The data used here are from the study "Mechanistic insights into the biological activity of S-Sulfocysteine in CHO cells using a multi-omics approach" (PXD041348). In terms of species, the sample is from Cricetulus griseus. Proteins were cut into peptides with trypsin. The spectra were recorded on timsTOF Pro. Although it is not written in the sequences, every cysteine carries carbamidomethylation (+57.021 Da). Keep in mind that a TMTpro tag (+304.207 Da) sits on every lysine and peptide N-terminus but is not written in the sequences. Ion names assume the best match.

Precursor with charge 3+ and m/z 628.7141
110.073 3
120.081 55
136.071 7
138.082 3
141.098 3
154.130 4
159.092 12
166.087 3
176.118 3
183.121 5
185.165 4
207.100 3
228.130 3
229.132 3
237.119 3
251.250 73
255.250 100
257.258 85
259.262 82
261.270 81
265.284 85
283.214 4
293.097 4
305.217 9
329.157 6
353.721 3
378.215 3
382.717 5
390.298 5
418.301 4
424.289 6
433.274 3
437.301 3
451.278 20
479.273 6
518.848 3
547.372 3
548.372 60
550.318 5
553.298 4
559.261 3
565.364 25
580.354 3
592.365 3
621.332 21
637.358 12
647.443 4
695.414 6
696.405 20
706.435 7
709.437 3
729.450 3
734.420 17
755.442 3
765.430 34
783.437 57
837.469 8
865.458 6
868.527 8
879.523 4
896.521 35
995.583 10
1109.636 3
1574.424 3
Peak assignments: 548.372 [y2 +PK]; 647.443 [y3 +V]; 565.364 [b2 +FL]; 696.405 [b3 +M]; 783.437 [b4 +S]; 896.521 [b5 +L]; 995.583 [b6 +V]; 1109.636 [b7 +N]; 765.430 [b4-H2O]; 424.289 [a1]; 755.442 [a4]; 868.527 [a5]; 120.081 [immonium F]
Top candidate: FLMSLVNQVPK
Confidence: 0.99
Alternative assignments: n/a
Chemical formula: C75[13C]14H148N16[15N]4O21S | Precursor mass error: +0.3 ppm | Matched intensity: 30% | Cleavages seen: 8 of 10 | Protein: Eukaryotic translation initiation factor 3 subunit F (Eif3f, A0A8C2LP68) | Organism: Cricetulus griseus | Measured neutral mass: 1883.120 Da